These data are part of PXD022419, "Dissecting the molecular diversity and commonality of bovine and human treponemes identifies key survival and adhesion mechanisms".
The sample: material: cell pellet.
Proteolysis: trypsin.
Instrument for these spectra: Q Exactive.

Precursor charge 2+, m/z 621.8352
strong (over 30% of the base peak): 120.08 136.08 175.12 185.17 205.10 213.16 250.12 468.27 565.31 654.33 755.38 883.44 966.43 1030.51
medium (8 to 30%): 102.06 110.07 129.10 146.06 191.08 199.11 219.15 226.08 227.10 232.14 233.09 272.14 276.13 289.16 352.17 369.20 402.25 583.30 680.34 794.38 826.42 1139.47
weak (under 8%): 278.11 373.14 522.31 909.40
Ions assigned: y10+ = 1030.51, a2+ = 185.17, y9+ = 883.44, imm(F) = 120.08, y4+ = 468.27, y7+ = 755.38, int(FG) = 205.10, y1+ = 175.12, b2+ = 213.16, y6+ = 654.33, y5+ = 583.30, y3+ = 369.20, imm(H) = 110.07, y8+ = 826.42, y2+ = 232.14, y3-NH3+ = 352.17, int(FGA) = 276.13
Candidate peptides: {"LVFGATADVHGR": "confident, 99%"}
Modifications: none
Calculated mass: 1241.6517 Da
Share of listed intensity explained: 62%
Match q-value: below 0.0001
Source protein: 5'-nucleotidase, C-terminal domain protein (Modular protein) (FUT82_02800, A0A0B7GW18)
Residues: 65-76
Precursor neutral mass: 1241.656 Da
Stretches of unproven order: L1-V2
Likely also present: NYGDNDYLNR (2+, m/z 622.27): b2+ = 278.11, y2+ = 289.16, y3+ = 402.25, y4+ = 565.31, y5+ = 680.34, y6+ = 794.38, y8+ = 966.43